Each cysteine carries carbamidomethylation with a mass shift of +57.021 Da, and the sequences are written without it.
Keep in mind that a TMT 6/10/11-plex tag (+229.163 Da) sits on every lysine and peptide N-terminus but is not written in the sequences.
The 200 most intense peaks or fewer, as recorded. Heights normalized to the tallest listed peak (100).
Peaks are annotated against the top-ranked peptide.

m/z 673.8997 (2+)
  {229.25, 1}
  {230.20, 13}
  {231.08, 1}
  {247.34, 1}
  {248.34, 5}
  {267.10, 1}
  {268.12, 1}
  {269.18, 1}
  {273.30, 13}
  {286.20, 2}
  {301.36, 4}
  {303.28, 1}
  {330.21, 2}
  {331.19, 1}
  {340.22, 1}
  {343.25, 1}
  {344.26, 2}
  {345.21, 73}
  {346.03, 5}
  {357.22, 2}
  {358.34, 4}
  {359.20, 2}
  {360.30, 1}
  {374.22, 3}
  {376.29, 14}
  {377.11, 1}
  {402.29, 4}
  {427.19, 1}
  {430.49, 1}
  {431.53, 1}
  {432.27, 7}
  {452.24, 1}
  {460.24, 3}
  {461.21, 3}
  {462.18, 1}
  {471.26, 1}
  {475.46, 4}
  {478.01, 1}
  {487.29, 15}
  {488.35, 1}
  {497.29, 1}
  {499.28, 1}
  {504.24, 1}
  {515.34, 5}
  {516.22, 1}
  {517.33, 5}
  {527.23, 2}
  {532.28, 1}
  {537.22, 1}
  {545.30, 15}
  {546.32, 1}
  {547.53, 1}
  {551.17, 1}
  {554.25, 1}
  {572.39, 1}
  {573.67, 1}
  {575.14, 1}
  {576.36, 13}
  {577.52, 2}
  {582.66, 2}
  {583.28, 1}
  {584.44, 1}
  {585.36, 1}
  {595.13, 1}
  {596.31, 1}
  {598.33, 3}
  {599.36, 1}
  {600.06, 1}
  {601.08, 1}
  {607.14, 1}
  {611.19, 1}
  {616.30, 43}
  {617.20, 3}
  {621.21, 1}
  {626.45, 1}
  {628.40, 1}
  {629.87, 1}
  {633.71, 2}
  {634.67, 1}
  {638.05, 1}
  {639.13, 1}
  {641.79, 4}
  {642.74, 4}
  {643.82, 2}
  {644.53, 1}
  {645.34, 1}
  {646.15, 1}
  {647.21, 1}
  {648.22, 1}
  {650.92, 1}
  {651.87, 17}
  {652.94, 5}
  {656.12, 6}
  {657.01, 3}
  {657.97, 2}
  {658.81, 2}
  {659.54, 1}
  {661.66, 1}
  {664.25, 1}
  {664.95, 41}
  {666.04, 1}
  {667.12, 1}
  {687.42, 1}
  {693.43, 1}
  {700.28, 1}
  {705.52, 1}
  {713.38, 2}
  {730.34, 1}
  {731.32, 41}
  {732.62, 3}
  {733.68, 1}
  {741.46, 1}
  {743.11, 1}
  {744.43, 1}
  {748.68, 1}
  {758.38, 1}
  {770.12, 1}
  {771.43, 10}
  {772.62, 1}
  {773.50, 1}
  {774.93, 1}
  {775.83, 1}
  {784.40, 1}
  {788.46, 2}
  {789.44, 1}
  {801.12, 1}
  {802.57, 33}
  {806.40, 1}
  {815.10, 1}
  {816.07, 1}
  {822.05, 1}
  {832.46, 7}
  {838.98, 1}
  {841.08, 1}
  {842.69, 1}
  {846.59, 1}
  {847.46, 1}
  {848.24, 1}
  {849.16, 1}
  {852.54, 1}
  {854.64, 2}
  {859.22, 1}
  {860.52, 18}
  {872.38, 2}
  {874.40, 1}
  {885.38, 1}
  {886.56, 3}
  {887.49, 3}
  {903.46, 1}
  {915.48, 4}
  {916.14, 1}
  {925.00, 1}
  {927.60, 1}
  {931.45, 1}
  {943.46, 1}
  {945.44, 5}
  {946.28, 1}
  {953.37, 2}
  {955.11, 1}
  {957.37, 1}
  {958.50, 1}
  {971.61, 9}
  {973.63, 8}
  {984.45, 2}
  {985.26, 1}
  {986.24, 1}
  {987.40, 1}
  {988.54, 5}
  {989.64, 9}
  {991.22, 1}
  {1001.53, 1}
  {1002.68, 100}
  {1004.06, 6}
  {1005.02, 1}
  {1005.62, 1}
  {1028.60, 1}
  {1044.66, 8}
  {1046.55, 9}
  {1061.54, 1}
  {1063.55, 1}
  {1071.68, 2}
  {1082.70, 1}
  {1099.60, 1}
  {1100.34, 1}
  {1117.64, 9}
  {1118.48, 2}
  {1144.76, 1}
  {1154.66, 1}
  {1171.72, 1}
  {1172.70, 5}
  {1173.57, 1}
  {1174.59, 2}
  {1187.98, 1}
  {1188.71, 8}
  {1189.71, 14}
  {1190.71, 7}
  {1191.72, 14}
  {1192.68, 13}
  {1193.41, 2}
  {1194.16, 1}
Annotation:
b1	345.21
y1-H2O	358.34
y1	376.29
y1 13C	377.11
b2	432.27
y2	475.46
a3	517.33
b3	545.30
b3 13C	546.32
y3	576.36
y3 13C	577.52
precursor-H2O++	664.95
b5	771.43
b5 13C	772.62
y5	802.57
b7	971.61
y7	1002.68
Top candidate: N[+0.9840]SLPETVK
Certainty: 99%
Chemical formula: C54[13C]8H105N11[15N]2O19 | Error: -0.8 ppm | Intensity explained: 40% | Bond coverage: 6 of 7 | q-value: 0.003 | From protein: Eukaryotic translation initiation factor 6 (EIF6, A0ABQ8UQ46) | Protein positions: 85-92 | Species: Paratrimastix pyriformis | Order taken from the database: P4-E5

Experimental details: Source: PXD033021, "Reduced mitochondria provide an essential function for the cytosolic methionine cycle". The sample originates from Paratrimastix pyriformis. Conditions of this sample: material: cells; tmt channels: differential centrifugation subcellular fractions (LOPIT). For digestion, trypsin was used. Instrument and fragmentation method: Orbitrap Fusion, CID. Low-resolution MS/MS; allow 0.5 m/z on fragment masses.